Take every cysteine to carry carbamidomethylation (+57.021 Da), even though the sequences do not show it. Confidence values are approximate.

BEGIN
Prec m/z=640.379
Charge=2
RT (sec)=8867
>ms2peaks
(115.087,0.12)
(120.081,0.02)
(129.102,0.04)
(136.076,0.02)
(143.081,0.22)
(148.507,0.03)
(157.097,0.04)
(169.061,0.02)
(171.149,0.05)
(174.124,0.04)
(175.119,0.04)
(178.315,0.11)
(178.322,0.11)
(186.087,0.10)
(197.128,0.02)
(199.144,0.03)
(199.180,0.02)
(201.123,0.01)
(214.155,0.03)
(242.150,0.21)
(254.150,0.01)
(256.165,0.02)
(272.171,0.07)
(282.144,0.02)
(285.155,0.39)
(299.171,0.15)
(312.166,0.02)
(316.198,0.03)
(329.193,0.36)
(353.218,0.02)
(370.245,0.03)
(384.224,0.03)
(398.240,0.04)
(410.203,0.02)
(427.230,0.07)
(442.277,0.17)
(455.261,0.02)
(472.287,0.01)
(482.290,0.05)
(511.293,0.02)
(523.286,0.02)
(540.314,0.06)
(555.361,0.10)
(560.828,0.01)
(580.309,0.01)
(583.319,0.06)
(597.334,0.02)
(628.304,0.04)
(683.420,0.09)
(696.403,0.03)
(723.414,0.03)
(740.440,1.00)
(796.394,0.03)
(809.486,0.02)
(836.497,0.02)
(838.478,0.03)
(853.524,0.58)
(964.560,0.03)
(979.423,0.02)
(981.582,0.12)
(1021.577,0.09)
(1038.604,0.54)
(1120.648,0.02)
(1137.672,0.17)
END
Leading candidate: [Carbamyl]-VVGQLGQILGPR
Probability: 0.75
Measured neutral mass: 1278.743 Da
Interpreted peaks:
ion	m/z
a1	115.087
internal VG-CO	129.102
b1	143.081
internal VG	157.097
y1	175.119
internal GQ	186.087
a2	214.155
b2	242.150
y2	272.171
internal VGQ	285.155
b3	299.171
y3-NH3	312.166
y3	329.193
internal VGQL	398.240
b4-NH3	410.203
b4	427.230
y4	442.277
y10-NH3++	511.293
b5-NH3	523.286
b5	540.314
y5	555.361
y11-NH3++	560.828
b6-NH3	580.309
b6	597.334
y6	683.420
y7-NH3	723.414
y7	740.440
y8-NH3	836.497
b8	838.478
y8	853.524
y9-NH3	964.560
y9	981.582
y10-NH3	1021.577
y10	1038.604
y11-NH3	1120.648
y11	1137.672

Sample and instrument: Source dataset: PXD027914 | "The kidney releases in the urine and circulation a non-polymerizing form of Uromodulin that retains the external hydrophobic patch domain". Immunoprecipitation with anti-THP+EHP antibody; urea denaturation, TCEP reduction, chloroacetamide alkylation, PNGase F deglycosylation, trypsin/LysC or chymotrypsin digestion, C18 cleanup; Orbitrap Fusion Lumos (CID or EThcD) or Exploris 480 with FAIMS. Recorded for this sample: organism: Homo sapiens; method: Orbitrap Fusion Lumos, trypsin digest, EThcD. The protease here was trypsin. Fragmentation method: HCD.